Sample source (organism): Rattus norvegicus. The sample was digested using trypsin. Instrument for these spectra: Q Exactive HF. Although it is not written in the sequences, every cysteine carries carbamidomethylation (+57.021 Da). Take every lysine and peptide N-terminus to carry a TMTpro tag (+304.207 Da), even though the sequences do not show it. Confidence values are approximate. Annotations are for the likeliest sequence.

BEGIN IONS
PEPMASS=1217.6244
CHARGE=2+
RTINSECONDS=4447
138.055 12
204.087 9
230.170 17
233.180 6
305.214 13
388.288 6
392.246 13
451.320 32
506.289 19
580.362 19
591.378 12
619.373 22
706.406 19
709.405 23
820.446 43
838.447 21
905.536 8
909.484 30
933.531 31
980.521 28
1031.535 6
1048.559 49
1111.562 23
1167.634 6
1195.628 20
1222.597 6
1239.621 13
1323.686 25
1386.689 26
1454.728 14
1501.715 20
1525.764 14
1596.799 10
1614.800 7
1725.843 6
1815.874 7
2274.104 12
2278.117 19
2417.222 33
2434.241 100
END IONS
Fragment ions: y(1) +K 451.320, y(2) +E 580.362, y(3) +E 709.405, y(4) +E 838.447, y(5) +A 909.484, y(6) +A 980.521, y(7) +M 1111.562, y(8) +Q 1239.621, y(9) +F 1386.689, y(10) +D 1501.715, y(11) +I 1614.800, y(13) +SN 1815.874, b(1) +S 392.246, b(2) +N 506.289, b(3) +L 619.373, b(4) +S 706.406, b(5) +N 820.446, b(6) +I 933.531, b(7) +D 1048.559, b(8) +F 1195.628, b(9) +Q 1323.686, b(10) +M 1454.728, b(11) +A 1525.764, b(12) +A 1596.799, b(13) +E 1725.843, y(8)-NH3 1222.597, b(7)-NH3 1031.535, a(3) 591.378, a(6) 905.536, a(8) 1167.634, parent 2434.241, intact tag 305.214
Sequence: SNLSNIDFQMAAEEEK
Assignment confidence: firm
PTMs: only the fixed ones; Chemical formula: C92[13C]14H170N22[15N]4O36S; Precursor error: -0.0 ppm; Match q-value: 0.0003; Protein: Adenylosuccinate lyase (Adsl, A6HSY1)